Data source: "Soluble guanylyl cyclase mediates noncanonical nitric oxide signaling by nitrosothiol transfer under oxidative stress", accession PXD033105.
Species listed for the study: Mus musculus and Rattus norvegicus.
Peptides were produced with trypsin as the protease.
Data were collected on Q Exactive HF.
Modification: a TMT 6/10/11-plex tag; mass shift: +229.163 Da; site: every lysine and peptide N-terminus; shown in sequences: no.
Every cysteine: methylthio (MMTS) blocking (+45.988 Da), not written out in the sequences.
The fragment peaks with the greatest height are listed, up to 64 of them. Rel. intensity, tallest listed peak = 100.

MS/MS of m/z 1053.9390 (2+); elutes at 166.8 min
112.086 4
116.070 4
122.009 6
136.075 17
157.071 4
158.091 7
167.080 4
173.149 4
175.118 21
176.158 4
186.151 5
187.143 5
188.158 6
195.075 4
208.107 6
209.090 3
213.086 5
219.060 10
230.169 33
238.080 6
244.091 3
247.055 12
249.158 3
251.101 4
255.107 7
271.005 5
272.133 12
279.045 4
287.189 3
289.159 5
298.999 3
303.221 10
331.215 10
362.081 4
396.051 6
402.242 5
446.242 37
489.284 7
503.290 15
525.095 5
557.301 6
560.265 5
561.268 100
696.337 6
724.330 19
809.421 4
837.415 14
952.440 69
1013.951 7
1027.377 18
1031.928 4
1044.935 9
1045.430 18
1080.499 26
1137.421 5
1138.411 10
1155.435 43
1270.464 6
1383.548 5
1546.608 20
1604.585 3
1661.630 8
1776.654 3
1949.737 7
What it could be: {"TDDYLDQPCCETINR": "99%"}
Calculated mass: 2105.8729 Da
Error: -4.5 ppm
Matched intensity: 83%
Bonds covered: 11 of 14
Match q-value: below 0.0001
Measured neutral mass: 2105.863 Da
Matched peaks: immonium R-17 (112.086), immonium Y (136.075), y1-17 (158.091), y1 (175.118), internal PC-28 (219.060), cleaved tag (230.169), internal DQ (244.091), internal PC (247.055), internal CC-28 (271.005), y2-17 (272.133), internal CE (279.045), y2 (289.159), internal CC (298.999), a1 (303.221), b1 (331.215), internal PCC (396.051), y3 (402.242), b2 (446.242), y4 (503.290), internal PCCE (525.095), b3 (561.268), a4 (696.337), b4 (724.330), a5 (809.421), b5 (837.415), b6 (952.440), y8 (1027.377), prec-18^2 (1044.935), prec-17^2 (1045.430), b7 (1080.499), y9-18 (1137.421), y9-17 (1138.411), y9 (1155.435), y10 (1270.464), y11 (1383.548), y12 (1546.608), b11 (1604.585), y13 (1661.630), y14 (1776.654)